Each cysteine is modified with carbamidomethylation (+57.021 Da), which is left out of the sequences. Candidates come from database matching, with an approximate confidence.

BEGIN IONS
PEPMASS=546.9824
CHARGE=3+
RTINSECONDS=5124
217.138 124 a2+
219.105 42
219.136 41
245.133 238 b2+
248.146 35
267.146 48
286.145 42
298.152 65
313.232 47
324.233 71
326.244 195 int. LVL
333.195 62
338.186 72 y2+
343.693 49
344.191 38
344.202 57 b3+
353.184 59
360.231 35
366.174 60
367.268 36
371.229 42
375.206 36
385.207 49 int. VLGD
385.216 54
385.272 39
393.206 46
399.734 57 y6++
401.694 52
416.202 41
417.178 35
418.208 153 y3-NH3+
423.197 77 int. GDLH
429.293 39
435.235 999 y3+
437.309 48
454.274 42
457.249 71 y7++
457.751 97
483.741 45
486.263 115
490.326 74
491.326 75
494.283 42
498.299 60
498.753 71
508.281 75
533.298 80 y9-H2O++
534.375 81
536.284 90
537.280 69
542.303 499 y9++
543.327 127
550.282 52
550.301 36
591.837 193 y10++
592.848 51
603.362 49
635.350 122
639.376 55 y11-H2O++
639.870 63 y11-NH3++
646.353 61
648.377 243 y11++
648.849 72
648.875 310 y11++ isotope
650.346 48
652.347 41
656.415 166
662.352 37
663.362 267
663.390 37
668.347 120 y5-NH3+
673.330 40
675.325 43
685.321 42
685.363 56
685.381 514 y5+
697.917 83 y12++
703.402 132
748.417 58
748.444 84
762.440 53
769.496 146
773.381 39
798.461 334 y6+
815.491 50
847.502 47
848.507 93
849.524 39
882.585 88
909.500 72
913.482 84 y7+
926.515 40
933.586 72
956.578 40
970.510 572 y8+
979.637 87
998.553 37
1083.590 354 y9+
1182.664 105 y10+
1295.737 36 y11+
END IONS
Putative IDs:
* MLVLVLGDLHIPYR (99%)
Modified residues: none; Elemental formula: C77H127N19O18S; Monoisotopic mass: 1637.9327 Da; Error: -4.5 ppm; Bonds covered: 10 of 13; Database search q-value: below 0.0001

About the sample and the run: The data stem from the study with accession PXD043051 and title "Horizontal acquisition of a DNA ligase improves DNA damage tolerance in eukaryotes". Derived from Adineta vaga. Conditions of this sample: material: whole animal soluble protein extract. Digestion of the proteins employed trypsin. For these measurements the instrument was timsTOF Pro.